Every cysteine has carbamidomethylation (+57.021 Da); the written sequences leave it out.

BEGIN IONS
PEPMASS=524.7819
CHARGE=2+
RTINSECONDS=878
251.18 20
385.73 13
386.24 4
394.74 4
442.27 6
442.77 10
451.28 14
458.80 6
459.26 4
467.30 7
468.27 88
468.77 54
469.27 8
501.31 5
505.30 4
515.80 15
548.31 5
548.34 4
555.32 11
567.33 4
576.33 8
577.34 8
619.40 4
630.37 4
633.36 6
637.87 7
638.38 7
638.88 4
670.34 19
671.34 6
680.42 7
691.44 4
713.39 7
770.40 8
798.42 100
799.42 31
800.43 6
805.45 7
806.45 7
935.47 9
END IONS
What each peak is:
ion	m/z
y7	798.42
y8++	468.27
y7 isotope	799.42
b2	251.18
y6	670.34
precursor-H2O++	515.80
y5	555.32
y8	935.47
y6 isotope	671.34
Candidates, best first:
* IHKDKGFGF: 0.98
PTMs: none
Calculated mass: 1047.5502 Da
Share of listed intensity explained: 55%
Bonds covered: 4 of 8
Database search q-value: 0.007
Protein match: Non-POU domain-containing octamer-binding protein (NONO, Q15233)
Protein's organism: Homo sapiens
Order taken from the database: K5-F9

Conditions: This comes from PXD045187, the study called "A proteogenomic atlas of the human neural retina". Sample from Homo sapiens. For digestion, chymotrypsin was used. Measurements were performed with timsTOF Pro 2 as the instrument. The fragment scans are low resolution (about ±0.5 m/z).